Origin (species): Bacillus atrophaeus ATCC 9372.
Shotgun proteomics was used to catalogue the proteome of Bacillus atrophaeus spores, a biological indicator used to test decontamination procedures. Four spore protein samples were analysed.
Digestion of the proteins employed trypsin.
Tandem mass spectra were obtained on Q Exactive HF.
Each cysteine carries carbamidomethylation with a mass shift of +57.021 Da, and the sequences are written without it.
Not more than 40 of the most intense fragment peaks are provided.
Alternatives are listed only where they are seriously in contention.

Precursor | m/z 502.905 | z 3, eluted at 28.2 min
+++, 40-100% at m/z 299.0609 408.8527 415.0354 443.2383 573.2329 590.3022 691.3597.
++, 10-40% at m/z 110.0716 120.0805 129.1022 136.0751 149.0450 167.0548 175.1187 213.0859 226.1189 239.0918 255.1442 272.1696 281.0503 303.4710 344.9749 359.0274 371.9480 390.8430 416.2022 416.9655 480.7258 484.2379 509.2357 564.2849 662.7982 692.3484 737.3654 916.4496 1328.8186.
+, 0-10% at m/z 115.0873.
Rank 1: EAM(+15.99)KDPQTFGNPR (very strong)
PTMs: oxidation on M3; Matched intensity: 35%; Cleavages seen: 6 of 12; Source protein: Choline dehydrogenase (BATR1942_13340, A0ABM5M0C2); Location: 368-380; Order not shown by the fragments: E1-D5, P6-Q7, G10-N11
Identified fragments:
ion	m/z
y4	443.2383
y6	691.3597
b5-H2O	573.2329
y5	590.3022
Imm-F	120.0805
y2	272.1696
y1	175.1187
y2-NH3	255.1442
y8	916.4496